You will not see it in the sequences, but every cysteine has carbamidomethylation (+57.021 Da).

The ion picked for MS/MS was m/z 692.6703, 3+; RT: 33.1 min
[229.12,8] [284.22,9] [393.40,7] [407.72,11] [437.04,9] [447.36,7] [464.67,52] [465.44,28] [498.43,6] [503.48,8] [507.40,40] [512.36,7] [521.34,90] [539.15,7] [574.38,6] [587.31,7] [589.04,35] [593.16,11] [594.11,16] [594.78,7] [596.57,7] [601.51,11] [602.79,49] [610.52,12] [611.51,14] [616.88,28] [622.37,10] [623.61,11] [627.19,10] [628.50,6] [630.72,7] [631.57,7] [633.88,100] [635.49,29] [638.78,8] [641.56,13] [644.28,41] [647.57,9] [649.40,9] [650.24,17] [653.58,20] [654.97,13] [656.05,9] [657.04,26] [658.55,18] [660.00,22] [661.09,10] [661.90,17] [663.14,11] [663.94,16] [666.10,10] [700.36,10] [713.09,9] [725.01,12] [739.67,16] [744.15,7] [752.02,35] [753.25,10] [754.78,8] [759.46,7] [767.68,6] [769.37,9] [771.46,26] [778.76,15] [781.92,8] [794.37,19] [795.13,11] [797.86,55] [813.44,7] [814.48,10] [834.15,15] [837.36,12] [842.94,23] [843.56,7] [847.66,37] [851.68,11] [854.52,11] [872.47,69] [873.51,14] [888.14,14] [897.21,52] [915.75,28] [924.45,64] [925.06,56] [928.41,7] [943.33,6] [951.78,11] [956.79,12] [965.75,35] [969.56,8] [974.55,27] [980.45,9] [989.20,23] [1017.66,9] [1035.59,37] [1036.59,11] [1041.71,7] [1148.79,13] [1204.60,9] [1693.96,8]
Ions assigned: y2 (284.22), y5 (611.51), y6 (771.46), y7 (872.47), y7 2+ (437.04), y8 (1035.59), y9 (1148.79), y11 2+ (700.36), y12 2+ (778.76), y13 2+ (842.94), y14 2+ (924.45), y14 3+ (616.88), y15 2+ (989.20), y15 3+ (660.00), b2 (229.12), b6 (814.48), b6 2+ (407.72), b7 (928.41), b7 2+ (464.67), b8 (1041.71), b9 (1204.60), b9 2+ (602.79), b10 2+ (653.58), b12 2+ (797.86), b13 (1693.96), b13 2+ (847.66), b14 2+ (897.21), b15 2+ (965.75), y7-H2O (854.52), y13-H2O 2+ (834.15), b4-H2O (503.48), b8-H2O 2+ (512.36), b14-H2O 2+ (888.14), a5 (649.40), b4 or b8 2+ (521.34), b15 3+ or b10-H2O 2+ (644.28), y7 13C (873.51), y8 13C (1036.59)
Match: VEYERHNLYTCEVVHK
Match probability: 0.99
Modified residues: only the fixed ones; Chemical formula: C91H138N26O28S; Share of listed intensity explained: 50%; Bond coverage: 15 of 15; From protein: Ig kappa chain C region, A allele (P01836); Taxon: Rattus norvegicus; Residues whose order the peaks leave open: none

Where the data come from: The study's record names Mus musculus and Rattus norvegicus. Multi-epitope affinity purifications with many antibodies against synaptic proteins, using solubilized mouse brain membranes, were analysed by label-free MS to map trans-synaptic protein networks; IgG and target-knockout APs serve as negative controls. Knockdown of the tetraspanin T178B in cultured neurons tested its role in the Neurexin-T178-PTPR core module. The sample: material: brain membrane fraction; treatment: affinity purification with anti-GRM4; method: Orbitrap Elite, CID top10. The protease used was trypsin. Precursor fragmentation: CID. Fragment masses are of low resolution, good to about 0.5 m/z.